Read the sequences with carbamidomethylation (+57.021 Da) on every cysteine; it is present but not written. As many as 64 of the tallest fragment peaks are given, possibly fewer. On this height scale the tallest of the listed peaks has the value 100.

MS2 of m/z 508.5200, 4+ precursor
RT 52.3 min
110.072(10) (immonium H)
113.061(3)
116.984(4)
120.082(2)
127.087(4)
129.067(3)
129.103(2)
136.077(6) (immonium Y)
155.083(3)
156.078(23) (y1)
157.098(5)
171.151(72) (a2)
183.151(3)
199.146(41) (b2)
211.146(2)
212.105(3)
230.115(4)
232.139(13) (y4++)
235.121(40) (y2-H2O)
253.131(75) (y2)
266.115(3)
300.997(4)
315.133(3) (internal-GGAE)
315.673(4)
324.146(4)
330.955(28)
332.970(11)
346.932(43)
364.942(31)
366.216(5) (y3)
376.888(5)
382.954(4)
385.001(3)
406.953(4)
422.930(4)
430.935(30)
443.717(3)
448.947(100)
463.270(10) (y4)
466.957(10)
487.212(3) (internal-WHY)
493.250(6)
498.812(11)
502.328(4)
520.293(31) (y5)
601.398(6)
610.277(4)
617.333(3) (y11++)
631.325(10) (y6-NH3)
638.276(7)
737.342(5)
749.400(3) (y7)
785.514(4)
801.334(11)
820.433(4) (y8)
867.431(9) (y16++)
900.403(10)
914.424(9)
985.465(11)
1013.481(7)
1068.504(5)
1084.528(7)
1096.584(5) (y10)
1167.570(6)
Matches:
#1 VVVGGAEWHYIATQGPLPH: 99%
Modified residues: none | Elemental formula: C95H139N25O25 | Error: +6.6 ppm | Intensity explained: 45% | Bond coverage: 11 of 18 | From protein: Tyrosine-protein phosphatase non-receptor type 14 (PTPN14, Q15678) | Protein positions: 970-988 | Protein's organism: Homo sapiens | Observed mass: 2030.051 Da

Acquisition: Source species: Homo sapiens. The fragments were produced by HCD.